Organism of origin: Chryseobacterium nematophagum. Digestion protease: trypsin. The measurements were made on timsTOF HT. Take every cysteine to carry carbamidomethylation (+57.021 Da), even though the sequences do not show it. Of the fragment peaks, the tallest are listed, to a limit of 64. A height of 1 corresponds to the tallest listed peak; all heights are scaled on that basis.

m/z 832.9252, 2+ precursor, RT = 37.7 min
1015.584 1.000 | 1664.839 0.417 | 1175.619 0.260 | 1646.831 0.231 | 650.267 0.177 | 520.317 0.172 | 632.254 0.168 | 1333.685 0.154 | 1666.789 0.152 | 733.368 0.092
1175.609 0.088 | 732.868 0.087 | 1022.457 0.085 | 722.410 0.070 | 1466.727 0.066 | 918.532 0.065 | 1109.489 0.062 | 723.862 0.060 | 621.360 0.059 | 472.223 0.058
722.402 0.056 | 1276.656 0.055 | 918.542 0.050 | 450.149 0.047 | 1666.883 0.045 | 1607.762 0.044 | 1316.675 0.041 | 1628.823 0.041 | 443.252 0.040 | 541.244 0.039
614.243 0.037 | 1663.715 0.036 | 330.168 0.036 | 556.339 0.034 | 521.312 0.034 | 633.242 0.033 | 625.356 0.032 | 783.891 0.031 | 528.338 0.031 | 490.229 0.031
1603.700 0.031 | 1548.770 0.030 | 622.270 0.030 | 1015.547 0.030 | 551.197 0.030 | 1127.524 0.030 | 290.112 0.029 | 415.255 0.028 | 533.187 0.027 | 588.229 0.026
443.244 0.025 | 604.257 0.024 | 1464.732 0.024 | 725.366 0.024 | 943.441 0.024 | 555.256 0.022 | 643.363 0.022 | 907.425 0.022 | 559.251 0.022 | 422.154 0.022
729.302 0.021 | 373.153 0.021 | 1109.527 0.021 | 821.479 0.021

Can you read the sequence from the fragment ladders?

The neutral mass is 1663.836 Da for the 2+ precursor at m/z 832.9252.

The y-ion series, read from the C-terminus, with a start of 19.018 (water plus a proton):
y 520.317: +501.299 = a gap, not read here
y 621.360: +101.043 = T
y 722.410: +101.050 = T
y 821.479: +99.069 = V
y 918.532: +97.053 = P
y 1015.584: +97.052 = P
y 1175.609: +160.025 = C(+57.02)
y 1276.656: +101.047 = T
y 1333.685: +57.029 = G
y 1464.732: +131.047 = M
From the end of the y ladder to the whole peptide (MH+): 200.11 = a gap that may be L/I + S, or T + V (this step gives no order)

b ions read from the N-terminal end; the starting point is a proton (1.007):
b 490.229: +489.222 = a gap, not read here
b 650.267: +160.038 = C(+57.02)
b 943.441: +293.174 = a gap that may be H + R (this step gives no order)

Together the steps give <gap 200.11>MGTCPPVTT<gap 501.299>, with each open stretch written as its mass.

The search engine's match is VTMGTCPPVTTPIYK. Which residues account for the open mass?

Gap 200.11 -> VT (200.116)
Gap 501.299 -> PIYK (501.295)
The peptide's calculated mass is 1663.831 Da.

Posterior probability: 99%
Ions assigned: [(520.317, "y4"), (621.360, "y5"), (722.410, "y6"), (821.479, "y7"), (918.532, "y8"), (1015.584, "y9"), (1175.609, "y10"), (1276.656, "y11"), (1333.685, "y12"), (1464.732, "y13"), (732.868, "y13^2"), (490.229, "b5"), (650.267, "b6"), (943.441, "b9"), (1316.675, "y12-17"), (723.862, "y13-18^2"), (1548.770, "y14-17"), (472.223, "b5-18"), (632.254, "b6-18"), (729.302, "b7-18"), (1127.524, "b11-18"), (622.270, "a6"), (1664.839, "p"), (450.149, "internal-MGTC"), (733.368, "y13^2+i")]